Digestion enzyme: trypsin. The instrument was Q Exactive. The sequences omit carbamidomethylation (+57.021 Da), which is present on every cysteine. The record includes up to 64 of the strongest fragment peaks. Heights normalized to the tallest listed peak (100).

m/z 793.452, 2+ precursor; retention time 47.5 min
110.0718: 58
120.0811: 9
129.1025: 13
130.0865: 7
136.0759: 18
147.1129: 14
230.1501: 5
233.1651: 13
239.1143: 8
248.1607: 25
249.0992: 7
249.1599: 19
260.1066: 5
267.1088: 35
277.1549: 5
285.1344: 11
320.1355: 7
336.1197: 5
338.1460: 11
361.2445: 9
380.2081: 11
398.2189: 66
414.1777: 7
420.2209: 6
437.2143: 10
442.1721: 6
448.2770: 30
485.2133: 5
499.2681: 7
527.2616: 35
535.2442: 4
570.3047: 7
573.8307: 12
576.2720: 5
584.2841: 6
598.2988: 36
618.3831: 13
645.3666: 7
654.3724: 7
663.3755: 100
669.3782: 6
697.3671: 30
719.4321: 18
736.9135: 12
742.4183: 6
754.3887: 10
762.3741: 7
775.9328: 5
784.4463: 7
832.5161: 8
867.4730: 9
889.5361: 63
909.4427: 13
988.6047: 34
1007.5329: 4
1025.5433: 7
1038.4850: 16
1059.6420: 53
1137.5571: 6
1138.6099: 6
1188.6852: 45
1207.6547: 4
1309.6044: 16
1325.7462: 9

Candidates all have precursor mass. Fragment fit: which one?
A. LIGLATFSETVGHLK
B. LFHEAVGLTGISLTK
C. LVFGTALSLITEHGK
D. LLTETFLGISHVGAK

B - LFHEAVGLTGISLTK. Ion types: b and y; matched: 3 for A, 21 for B, 3 for C and 3 for D.

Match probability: 0.99
Assignments: 147.1129 -> y1, 248.1607 -> y2, 361.2445 -> y3, 448.2770 -> y4, 618.3831 -> y6, 719.4321 -> y7, 832.5161 -> y8, 889.5361 -> y9, 988.6047 -> y10, 1059.6420 -> y11, 1188.6852 -> y12, 1325.7462 -> y13, 663.3755 -> y13++, 736.9135 -> y14++, 398.2189 -> b3, 527.2616 -> b4, 598.2988 -> b5, 697.3671 -> b6, 754.3887 -> b7, 867.4730 -> b8, 1025.5433 -> b10, 129.1025 -> y1-H2O, 130.0865 -> y1-NH3, 230.1501 -> y2-H2O, 654.3724 -> y13-H2O++, 380.2081 -> b3-H2O, 1007.5329 -> b10-H2O, 1207.6547 -> b12-H2O, 233.1651 -> a2, 499.2681 -> a4, 570.3047 -> a5, 669.3782 -> a6, 784.4463 -> parent-H2O++, 239.1143 -> HE-CO internal, 249.0992 -> HE-H2O internal, 267.1088 -> HE internal, 285.1344 -> FH internal, 320.1355 -> HEA-H2O internal, 338.1460 -> HEA internal, 414.1777 -> FHE internal, 437.2143 -> HEAV internal, 485.2133 -> FHEA internal, 110.0718 -> imm H, 120.0811 -> imm F